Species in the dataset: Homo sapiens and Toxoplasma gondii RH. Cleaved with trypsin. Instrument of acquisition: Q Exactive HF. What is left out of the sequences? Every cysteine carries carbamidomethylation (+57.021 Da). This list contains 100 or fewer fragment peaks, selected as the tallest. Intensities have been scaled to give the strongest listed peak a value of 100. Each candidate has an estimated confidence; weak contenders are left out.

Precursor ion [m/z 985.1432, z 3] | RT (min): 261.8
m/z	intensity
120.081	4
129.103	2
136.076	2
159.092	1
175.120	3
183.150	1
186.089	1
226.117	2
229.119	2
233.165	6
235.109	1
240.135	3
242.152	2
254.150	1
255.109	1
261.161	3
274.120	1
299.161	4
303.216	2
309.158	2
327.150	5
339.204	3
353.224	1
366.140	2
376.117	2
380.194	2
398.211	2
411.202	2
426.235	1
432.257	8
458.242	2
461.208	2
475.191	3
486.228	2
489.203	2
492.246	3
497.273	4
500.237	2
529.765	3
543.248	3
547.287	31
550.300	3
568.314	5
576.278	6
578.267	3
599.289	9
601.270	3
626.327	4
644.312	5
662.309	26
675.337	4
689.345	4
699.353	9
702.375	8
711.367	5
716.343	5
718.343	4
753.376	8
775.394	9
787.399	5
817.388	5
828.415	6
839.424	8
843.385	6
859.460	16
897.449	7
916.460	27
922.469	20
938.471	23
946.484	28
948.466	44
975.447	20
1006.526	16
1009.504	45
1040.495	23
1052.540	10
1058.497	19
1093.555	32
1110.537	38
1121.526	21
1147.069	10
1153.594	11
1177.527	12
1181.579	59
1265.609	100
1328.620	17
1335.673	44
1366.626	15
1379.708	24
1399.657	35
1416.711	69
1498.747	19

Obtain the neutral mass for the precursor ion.
The value is 2952.408 Da, the product of (m/z − 1.00728) and 3.

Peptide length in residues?
A total of 28 residues.

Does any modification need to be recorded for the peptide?
Yes, it is modified: oxidation on M18 and deamidation on N24.

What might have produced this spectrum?
FLGQGSAYYAPAASAVAM(ox)ATSFLN(deam)DEKR, almost certain, 99%

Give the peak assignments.
y(1) at 175.12; y(2) at 303.22; y(3) at 432.26; y(4) at 547.29; y(5) at 662.31; y(6) at 775.39; y(7) at 922.47; y(8) at 1009.50; y(9) at 1110.54; y(10) at 1181.58; y(11) at 1328.62; y(12) at 1399.66; y(13) at 1498.75; y(18)(2+) at 948.47; b(2) at 261.16; b(10) at 1058.50; y(18)-CH4SO(2+) at 916.46; b(5)-NH3 at 486.23; b(7)-NH3 at 644.31; b(10)-H2O at 1040.50; b(14)-H2O at 1366.63; a(2) at 233.17; int(GQ) at 186.09; int(LN(deam)) at 229.12; int(AY) at 235.11; int(APA) at 240.14; int(AVA) at 242.15; int(PAASAV) at 497.27; immonium F at 120.08; immonium Y at 136.08